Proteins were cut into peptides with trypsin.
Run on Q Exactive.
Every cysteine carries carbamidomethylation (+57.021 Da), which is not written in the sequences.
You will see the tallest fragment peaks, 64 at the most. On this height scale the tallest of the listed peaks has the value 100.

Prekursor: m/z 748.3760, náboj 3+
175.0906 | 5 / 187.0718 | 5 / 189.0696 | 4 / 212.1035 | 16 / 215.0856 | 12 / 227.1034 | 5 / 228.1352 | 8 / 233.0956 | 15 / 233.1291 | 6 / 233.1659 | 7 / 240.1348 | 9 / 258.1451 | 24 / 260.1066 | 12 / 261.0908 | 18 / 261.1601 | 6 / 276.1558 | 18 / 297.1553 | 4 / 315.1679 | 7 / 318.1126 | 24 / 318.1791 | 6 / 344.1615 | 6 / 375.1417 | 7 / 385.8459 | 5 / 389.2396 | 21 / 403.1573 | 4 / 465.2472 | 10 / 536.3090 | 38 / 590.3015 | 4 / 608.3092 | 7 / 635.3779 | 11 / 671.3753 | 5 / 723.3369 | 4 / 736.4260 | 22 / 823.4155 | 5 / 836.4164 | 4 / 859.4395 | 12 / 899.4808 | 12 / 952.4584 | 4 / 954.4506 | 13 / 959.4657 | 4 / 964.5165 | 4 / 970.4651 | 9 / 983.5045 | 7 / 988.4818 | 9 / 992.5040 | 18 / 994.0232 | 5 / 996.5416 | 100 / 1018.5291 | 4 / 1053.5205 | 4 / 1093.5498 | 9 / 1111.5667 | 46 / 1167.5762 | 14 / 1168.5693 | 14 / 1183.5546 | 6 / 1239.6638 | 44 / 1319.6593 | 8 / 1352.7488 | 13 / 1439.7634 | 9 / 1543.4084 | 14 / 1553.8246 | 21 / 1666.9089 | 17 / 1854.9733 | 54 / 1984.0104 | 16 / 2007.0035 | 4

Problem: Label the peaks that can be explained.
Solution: [(276.16, "y(2) +EK"), (389.24, "y(3) +I"), (536.31, "y(4) +F"), (635.38, "y(5) +V"), (736.43, "y(6) +T"), (899.48, "y(7) +Y"), (996.54, "y(8) +P"), (1111.57, "y(9) +D"), (1239.66, "y(10) +K"), (1352.75, "y(11) +L"), (1553.82, "y(13) +NS"), (1666.91, "y(14) +L"), (1854.97, "y(16) +GM"), (1984.01, "y(17) +E"), (992.50, "y(17)²⁺"), (1093.55, "y(19)²⁺ +AM"), (260.11, "b(3) +GAM"), (258.15, "y(2)-H2O"), (983.50, "y(17)-H2O²⁺"), (187.07, "internal EG"), (189.07, "internal GM"), (228.14, "internal LN"), (233.10, "internal ME-CO"), (233.17, "internal FI-CO"), (261.09, "internal ME"), (261.16, "internal FI"), (297.16, "internal LNS-H2O"), (315.17, "internal LNS"), (318.11, "internal MEG"), (608.31, "internal PYTVF")]

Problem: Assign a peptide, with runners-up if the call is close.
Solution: GAMEGMLNSLKDPYTVFIEK
Estimated confidence: 0.99
Probably mixed in: GTAVNVMQMVFGNK (2+), giving y(3) 318.18, y(4) 465.25, y(7) 823.42, y(8) 954.45, y(9) 1053.52